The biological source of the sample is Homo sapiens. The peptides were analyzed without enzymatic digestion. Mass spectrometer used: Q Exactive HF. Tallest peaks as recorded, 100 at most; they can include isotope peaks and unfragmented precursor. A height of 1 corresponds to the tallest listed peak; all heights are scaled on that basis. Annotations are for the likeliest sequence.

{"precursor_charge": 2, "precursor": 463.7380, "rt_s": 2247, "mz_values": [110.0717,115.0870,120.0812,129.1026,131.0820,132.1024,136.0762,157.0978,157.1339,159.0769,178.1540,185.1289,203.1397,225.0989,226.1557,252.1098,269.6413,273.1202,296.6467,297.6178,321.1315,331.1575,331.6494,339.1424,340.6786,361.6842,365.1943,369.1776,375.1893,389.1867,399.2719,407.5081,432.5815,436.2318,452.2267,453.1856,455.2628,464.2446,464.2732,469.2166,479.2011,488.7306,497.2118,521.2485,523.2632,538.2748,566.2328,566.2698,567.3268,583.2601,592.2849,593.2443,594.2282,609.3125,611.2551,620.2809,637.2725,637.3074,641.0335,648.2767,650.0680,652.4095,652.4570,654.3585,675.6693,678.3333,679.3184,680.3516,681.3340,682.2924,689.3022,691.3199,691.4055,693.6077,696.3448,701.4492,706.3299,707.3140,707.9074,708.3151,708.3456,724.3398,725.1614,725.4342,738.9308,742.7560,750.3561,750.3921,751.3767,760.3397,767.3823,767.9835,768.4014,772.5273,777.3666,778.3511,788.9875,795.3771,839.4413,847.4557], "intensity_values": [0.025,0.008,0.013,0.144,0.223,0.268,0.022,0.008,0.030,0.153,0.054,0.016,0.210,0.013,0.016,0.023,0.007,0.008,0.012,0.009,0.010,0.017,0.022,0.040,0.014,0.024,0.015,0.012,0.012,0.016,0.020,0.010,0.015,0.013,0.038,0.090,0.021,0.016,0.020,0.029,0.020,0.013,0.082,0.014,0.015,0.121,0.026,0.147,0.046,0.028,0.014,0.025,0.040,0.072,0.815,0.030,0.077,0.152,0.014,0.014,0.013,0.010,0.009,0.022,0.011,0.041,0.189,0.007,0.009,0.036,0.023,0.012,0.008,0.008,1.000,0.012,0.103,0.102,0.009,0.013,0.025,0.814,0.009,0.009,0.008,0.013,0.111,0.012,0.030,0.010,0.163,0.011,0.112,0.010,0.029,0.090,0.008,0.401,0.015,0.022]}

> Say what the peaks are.
| m/z | ion |
|---|---|
| 132.1024 | y1 +L |
| 203.1397 | y2 +A |
| 567.3268 | y5 +HNI |
| 654.3585 | y6 +S |
| 768.4014 | y7 +N |
| 839.4413 | y8 +A |
| 159.0769 | b2 +SA |
| 273.1202 | b3 +N |
| 497.2118 | b5 +SH |
| 611.2551 | b6 +N |
| 724.3398 | b7 +I |
| 795.3771 | b8 +A |
| 185.1289 | y2-H2O |
| 750.3921 | y7-H2O |
| 751.3767 | y7-NH3 |
| 479.2011 | b5-H2O |
| 593.2443 | b6-H2O |
| 594.2282 | b6-NH3 |
| 297.6178 | b6-NH3 2+ |
| 706.3299 | b7-H2O |
| 707.3140 | b7-NH3 |
| 777.3666 | b8-H2O |
| 778.3511 | b8-NH3 |
| 389.1867 | b8-H2O 2+ |
| 131.0820 | a2 |
| 469.2166 | a5 |
| 583.2601 | a6 |
| 696.3448 | a7 |
| 767.3823 | a8 |
| 225.0989 | internal SH |
| 252.1098 | internal HN |
| 321.1315 | internal NSH-H2O |
| 339.1424 | internal NSH |
| 365.1943 | internal HNI |
| 436.2318 | internal HNIA |
| 452.2267 | internal SHNI |
| 453.1856 | internal NSHN |
| 110.0717 | immonium H |
| 708.3151 | b7-NH3 M+1 |

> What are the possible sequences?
{"SANSHNIAL": "99%"}

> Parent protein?
Nuclear pore complex protein Nup160 (NUP160, Q12769), residues 1400 to 1408.

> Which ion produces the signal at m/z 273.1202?
The ion b3 accounts for m/z 273.1202: the first 3 residues (SAN), charge 1+.

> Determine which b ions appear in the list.
b2, b3, b5, b6, b7 and b8.

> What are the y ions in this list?
y1, y2, y5, y6, y7 and y8.